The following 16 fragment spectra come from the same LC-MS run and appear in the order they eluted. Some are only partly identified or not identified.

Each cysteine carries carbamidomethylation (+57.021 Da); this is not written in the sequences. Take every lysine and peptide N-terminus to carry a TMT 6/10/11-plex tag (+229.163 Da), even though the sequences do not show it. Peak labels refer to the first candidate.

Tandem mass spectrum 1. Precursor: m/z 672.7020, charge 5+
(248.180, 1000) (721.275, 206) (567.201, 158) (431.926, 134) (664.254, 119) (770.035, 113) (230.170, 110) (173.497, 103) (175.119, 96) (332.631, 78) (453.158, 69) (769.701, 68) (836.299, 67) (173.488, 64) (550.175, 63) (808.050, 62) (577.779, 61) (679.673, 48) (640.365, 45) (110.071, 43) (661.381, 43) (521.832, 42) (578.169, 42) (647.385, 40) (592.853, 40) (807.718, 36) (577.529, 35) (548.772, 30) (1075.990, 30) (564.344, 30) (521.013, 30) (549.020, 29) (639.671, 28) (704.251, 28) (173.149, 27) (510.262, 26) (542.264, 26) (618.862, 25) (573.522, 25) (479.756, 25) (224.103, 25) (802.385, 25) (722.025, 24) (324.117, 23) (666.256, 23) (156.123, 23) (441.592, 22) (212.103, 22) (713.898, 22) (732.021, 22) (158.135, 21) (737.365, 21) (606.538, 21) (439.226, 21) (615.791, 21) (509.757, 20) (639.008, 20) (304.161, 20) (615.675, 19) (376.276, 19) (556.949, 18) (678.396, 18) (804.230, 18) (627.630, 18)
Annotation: no ion series assigned
Rank 1: unknown
Neutral mass: 3358.474 Da

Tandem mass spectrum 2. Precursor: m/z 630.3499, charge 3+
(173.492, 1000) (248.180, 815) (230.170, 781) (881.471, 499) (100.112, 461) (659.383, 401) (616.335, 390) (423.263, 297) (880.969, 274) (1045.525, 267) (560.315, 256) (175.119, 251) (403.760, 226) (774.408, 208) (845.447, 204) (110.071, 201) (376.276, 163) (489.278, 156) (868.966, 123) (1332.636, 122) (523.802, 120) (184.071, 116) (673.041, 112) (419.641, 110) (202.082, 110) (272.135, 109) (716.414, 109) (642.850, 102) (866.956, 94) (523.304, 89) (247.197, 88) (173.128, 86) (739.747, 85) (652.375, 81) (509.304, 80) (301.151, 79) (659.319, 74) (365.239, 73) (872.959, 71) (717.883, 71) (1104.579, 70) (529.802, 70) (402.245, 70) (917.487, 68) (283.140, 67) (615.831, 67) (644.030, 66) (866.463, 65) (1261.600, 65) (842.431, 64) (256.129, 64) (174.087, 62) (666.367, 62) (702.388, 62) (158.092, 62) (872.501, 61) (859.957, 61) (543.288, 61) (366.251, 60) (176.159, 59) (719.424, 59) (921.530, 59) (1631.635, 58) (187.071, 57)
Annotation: 175.119: y1, 529.802: y9(2+), 615.831: y11(2+), 402.245: b2, 489.278: b3, 659.383: b5, 774.408: b6, 158.092: y1-NH3
Rank 1: ATSVADGISQARSQIR, probability 40% or something else, probability 60%
Neutral mass: 1888.028 Da

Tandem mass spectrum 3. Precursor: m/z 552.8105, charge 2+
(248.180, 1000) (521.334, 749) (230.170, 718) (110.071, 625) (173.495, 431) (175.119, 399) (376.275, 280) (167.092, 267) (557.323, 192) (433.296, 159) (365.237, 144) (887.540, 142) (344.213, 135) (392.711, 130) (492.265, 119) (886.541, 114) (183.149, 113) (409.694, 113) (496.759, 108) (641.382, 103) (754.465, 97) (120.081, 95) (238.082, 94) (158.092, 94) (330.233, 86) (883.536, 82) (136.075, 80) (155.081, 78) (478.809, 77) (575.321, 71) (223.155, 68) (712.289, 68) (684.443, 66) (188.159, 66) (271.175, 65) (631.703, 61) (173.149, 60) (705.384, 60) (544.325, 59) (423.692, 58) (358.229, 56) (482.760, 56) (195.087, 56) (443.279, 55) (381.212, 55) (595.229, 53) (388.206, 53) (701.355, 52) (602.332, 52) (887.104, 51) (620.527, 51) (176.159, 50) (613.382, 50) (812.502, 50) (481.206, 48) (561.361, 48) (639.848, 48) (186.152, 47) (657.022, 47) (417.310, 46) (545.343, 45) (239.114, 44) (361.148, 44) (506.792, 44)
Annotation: no ion series assigned
Rank 1: not identified
Neutral mass: 1103.606 Da

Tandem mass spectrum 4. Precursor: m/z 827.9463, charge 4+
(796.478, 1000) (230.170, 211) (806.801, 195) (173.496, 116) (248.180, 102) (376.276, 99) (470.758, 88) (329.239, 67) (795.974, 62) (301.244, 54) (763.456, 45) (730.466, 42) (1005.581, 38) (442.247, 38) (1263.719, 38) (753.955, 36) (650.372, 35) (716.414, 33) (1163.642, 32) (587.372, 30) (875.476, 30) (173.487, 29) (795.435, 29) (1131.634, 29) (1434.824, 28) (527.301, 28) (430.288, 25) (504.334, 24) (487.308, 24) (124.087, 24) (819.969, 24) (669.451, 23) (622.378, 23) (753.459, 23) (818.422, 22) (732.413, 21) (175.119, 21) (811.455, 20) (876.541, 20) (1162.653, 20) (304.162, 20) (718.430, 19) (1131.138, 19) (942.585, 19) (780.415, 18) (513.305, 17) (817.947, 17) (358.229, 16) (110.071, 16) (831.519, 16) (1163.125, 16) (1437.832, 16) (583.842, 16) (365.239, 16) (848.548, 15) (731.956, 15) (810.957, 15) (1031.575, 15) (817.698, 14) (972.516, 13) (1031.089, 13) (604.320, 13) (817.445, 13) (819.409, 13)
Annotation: no ion series assigned
Rank 1: unassigned
Neutral mass: 3307.756 Da

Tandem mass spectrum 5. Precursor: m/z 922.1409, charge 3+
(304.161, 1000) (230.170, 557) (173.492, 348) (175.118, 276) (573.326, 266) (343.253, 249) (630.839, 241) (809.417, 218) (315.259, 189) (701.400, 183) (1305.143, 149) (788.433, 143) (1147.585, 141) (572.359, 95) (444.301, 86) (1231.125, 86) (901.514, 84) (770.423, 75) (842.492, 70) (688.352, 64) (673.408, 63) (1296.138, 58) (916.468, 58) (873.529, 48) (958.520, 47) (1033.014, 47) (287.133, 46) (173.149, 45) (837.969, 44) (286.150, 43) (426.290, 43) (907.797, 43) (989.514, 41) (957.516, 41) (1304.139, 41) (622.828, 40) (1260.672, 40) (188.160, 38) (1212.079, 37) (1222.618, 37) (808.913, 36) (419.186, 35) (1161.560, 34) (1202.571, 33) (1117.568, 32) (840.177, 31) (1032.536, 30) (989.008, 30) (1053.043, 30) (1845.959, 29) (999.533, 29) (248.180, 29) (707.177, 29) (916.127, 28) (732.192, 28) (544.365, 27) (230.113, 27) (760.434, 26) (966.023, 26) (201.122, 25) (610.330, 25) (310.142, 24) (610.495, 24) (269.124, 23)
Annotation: no ion series assigned
Rank 1: unassigned
Neutral mass: 2763.401 Da

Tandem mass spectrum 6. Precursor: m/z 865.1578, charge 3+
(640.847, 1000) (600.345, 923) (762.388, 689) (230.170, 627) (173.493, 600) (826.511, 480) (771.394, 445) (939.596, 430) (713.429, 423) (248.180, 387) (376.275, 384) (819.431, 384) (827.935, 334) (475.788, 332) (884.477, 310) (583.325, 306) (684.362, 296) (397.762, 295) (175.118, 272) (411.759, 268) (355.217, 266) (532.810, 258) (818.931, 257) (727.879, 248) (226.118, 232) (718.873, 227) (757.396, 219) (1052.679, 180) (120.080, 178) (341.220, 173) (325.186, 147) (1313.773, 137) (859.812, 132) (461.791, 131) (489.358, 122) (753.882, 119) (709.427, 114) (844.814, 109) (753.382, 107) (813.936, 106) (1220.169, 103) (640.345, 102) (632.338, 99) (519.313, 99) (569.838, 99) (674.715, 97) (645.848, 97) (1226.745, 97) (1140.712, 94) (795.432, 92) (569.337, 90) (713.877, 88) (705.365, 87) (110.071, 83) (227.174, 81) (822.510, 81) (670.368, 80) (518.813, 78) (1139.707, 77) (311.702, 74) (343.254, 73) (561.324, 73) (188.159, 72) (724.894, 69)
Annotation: no ion series assigned
Rank 1: none found
Neutral mass: 2592.452 Da

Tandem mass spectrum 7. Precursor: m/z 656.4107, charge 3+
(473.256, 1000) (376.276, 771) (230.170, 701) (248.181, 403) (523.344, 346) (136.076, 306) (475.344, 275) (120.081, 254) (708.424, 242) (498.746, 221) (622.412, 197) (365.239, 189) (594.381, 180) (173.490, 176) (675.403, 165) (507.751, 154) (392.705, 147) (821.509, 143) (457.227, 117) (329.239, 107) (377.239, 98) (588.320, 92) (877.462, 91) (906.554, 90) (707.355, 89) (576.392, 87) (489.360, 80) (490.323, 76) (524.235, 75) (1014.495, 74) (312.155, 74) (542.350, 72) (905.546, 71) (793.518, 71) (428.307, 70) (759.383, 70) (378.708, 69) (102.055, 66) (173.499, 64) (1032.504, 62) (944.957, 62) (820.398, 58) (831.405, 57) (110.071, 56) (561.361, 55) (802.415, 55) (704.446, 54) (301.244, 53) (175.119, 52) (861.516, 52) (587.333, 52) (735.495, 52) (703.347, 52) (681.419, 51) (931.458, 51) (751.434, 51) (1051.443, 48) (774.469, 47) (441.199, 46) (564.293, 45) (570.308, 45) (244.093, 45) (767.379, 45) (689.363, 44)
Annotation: no ion series assigned
Rank 1: none found
Neutral mass: 1966.210 Da

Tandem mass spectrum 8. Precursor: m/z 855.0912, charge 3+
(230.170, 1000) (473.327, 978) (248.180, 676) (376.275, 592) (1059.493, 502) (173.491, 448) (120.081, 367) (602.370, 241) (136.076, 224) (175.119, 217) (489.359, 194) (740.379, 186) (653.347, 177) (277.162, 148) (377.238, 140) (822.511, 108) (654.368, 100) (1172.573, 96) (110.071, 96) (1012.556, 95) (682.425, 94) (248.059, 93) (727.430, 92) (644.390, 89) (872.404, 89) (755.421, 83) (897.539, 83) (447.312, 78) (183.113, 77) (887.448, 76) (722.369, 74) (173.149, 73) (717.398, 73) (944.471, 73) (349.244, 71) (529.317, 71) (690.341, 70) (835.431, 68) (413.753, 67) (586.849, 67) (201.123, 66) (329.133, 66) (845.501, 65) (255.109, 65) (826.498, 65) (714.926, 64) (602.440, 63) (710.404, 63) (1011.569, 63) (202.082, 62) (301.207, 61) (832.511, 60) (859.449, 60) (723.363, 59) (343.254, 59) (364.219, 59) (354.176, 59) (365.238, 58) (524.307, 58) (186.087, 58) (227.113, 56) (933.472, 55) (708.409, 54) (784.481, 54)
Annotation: no ion series assigned
Rank 1: no reliable match
Neutral mass: 2562.252 Da

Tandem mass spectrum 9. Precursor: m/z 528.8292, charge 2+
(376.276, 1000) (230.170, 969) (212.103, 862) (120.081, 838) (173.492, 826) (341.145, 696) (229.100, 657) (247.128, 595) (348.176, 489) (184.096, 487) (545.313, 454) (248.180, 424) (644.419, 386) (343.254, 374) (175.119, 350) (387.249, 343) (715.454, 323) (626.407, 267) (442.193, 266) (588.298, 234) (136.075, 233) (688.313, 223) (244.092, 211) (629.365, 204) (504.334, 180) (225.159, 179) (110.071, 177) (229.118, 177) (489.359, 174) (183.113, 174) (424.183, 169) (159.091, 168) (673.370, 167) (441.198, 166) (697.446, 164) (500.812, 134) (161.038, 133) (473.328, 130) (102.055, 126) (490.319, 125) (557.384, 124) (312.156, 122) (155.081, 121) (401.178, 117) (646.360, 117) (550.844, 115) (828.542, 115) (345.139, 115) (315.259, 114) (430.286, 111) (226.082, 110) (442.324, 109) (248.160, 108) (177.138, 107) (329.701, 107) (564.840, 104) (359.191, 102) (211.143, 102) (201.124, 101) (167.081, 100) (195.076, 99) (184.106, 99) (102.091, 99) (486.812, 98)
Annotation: no ion series assigned
Rank 1: unassigned
Neutral mass: 1055.644 Da

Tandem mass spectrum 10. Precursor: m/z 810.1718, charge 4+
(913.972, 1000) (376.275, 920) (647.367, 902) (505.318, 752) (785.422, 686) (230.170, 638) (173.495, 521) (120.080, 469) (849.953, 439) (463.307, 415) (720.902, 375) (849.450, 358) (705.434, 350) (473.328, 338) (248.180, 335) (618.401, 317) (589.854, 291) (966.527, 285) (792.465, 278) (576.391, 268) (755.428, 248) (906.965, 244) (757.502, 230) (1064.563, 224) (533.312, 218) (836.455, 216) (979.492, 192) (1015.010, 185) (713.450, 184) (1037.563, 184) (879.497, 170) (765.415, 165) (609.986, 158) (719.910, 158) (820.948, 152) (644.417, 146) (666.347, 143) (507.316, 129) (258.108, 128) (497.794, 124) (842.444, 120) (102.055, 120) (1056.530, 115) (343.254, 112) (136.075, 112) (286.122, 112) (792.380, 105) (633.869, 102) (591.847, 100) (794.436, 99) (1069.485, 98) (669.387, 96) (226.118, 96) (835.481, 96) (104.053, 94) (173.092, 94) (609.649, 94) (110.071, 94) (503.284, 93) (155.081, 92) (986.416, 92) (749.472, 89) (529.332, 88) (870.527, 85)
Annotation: no ion series assigned
Rank 1: none found
Neutral mass: 3236.658 Da

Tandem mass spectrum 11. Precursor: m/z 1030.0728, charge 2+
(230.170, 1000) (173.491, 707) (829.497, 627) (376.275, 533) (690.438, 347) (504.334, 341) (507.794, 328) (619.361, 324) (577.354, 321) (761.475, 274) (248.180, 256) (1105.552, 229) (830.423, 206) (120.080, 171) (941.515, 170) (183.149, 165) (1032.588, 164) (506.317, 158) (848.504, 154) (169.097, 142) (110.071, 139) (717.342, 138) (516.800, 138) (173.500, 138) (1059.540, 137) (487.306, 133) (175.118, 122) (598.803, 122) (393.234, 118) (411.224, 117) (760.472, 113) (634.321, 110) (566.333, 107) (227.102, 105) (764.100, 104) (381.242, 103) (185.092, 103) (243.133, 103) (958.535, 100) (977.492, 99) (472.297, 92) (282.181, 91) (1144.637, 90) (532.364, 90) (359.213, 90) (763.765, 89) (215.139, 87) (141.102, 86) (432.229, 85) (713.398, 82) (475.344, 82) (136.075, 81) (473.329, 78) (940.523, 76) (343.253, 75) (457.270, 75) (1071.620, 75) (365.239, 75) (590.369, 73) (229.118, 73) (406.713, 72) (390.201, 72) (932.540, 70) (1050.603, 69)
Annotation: no ion series assigned
Rank 1: unknown
Neutral mass: 2058.131 Da

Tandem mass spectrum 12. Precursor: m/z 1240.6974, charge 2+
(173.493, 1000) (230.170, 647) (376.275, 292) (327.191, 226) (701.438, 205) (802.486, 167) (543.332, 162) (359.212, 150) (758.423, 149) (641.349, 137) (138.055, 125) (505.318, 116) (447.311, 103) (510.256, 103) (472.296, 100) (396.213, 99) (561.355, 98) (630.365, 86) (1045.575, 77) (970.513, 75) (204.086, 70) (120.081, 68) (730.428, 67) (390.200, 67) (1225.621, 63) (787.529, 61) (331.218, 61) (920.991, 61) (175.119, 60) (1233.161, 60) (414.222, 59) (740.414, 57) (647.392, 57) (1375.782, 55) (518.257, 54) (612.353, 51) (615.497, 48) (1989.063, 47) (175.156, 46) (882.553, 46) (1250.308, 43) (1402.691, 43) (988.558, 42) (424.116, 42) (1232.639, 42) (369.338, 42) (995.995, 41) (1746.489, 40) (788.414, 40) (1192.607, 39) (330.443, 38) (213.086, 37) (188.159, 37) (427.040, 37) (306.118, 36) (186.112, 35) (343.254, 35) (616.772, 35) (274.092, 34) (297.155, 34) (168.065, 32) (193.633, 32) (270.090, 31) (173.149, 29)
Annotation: no ion series assigned
Rank 1: no reliable match
Neutral mass: 2479.380 Da
Seems to contain ions of: ELASQPDVDGFLVGGASLKPEFVDIINAK [z=3] - 376.275: y1, 447.311: y2, 472.296: b2, 543.332: b3, 561.355: y3, 630.365: b4, 758.423: b5, 787.529: y5

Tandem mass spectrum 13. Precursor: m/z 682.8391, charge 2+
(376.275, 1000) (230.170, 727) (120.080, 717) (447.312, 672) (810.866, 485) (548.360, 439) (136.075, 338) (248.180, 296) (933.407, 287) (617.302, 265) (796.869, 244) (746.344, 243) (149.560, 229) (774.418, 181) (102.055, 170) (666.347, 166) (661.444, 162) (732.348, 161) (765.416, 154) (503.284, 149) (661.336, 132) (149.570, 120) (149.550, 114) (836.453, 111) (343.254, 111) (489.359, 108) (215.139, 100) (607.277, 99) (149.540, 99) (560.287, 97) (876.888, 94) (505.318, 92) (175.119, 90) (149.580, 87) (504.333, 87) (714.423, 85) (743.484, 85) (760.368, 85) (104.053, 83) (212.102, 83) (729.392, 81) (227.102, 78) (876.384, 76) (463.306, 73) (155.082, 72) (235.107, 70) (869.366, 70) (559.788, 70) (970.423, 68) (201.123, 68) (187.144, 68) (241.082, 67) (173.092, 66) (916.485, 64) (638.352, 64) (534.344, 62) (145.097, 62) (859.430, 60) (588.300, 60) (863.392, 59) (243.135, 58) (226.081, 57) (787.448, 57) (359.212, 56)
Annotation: no ion series assigned
Rank 1: no confident match
Neutral mass: 1363.664 Da

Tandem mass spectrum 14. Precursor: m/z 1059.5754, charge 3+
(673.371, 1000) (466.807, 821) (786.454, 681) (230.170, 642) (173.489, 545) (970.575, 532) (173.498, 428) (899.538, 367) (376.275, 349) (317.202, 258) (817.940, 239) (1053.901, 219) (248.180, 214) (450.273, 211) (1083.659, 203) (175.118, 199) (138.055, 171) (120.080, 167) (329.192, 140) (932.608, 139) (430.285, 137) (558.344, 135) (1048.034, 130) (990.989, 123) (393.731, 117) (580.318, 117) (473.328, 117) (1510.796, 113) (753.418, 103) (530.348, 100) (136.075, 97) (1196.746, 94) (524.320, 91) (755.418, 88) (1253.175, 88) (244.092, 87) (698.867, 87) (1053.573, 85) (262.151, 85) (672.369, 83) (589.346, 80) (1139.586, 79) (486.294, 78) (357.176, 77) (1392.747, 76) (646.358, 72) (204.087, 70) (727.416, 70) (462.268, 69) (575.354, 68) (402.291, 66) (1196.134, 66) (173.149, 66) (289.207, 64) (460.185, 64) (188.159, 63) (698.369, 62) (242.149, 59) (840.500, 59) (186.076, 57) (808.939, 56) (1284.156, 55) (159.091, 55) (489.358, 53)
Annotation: 175.118: y1, 786.454: y7, 393.731: y7(2+), 899.538: y8, 450.273: y8(2+), 970.575: y9, 672.369: y12(2+), 1139.586: b18(2+), 1196.134: b19(2+), 1053.573: precursor-H2O(3+), 1053.901: precursor-NH3(3+), 230.170: intact tag
Rank 1: KHSTSVSTTGSSNTLEMALSSPRLAR, probability 55% or something else, probability 45%
Neutral mass: 3175.704 Da

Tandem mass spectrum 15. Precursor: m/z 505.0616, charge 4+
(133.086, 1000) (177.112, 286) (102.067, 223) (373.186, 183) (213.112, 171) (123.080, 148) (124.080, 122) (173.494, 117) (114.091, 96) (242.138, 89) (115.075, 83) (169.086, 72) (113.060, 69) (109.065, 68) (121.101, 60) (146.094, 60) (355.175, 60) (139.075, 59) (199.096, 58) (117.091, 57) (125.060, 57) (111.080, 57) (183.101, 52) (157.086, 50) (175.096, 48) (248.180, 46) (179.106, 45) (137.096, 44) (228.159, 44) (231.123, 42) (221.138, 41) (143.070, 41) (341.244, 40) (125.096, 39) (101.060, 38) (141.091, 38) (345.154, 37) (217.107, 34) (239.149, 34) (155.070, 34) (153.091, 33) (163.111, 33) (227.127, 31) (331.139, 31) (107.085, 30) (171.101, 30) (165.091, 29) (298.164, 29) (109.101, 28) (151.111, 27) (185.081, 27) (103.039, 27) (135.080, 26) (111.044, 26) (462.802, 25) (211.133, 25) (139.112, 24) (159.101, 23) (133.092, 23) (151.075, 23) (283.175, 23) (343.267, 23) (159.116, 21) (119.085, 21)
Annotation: no ion series assigned
Rank 1: unidentified
Neutral mass: 2016.217 Da

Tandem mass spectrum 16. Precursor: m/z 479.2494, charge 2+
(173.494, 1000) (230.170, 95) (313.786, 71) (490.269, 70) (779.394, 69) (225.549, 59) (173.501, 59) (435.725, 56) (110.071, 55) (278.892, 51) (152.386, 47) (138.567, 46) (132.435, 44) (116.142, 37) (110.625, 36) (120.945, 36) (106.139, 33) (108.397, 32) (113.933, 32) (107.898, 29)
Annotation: no ion series assigned
Rank 1: no reliable match
Neutral mass: 956.484 Da

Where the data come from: The sample comes from Sus scrofa domesticus. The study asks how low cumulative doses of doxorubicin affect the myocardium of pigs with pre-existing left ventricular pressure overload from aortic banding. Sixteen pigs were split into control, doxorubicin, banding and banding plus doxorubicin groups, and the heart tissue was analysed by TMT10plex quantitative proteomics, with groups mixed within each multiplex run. Protease used: trypsin. Peptides were fragmented with HCD and the spectra were recorded on Orbitrap Fusion.